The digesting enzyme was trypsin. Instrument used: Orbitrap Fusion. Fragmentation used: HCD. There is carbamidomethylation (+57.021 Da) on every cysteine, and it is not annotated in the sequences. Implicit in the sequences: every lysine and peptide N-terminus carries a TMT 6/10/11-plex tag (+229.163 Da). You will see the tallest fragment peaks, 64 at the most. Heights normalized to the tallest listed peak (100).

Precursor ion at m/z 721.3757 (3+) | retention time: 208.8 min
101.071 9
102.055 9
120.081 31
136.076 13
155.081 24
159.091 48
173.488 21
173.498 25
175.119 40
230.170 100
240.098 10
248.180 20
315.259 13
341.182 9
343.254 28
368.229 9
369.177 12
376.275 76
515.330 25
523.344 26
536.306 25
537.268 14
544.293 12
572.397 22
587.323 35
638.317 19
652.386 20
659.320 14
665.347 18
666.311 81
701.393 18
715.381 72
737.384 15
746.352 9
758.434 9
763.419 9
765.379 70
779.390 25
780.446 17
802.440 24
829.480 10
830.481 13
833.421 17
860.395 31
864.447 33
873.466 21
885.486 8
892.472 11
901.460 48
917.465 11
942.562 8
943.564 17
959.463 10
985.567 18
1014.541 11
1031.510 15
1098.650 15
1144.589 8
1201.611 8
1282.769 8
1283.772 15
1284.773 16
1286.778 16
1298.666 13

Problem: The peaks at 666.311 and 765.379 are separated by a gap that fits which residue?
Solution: Between the peaks lies a gap of 99.068, matching valine (V), for which the residue mass is 99.068.

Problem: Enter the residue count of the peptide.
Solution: 17 residues in total.

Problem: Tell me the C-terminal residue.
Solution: Residue: arginine (R).

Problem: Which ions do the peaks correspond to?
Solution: 175.119 y1, 515.330 y4, 701.393 y6, 802.440 y7, 917.465 y8, 1031.510 y9, 1144.589 y10, 1201.611 y11, 1298.666 y12, 537.268 b2, 666.311 b3, 765.379 b4, 864.447 b5, 638.317 a3, 737.384 a4, 102.055 Imm-E, 120.081 Imm-F, 230.170 intact tag

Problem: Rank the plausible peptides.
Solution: FCEVVPGLNDTADNLLR, confident

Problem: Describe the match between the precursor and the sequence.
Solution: Theoretical m/z = 721.3753, thus error = +0.6 ppm.

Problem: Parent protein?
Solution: Inositol-3-phosphate synthase 1 (ISYNA1, A0A0B8RVT0), residues 234 to 250.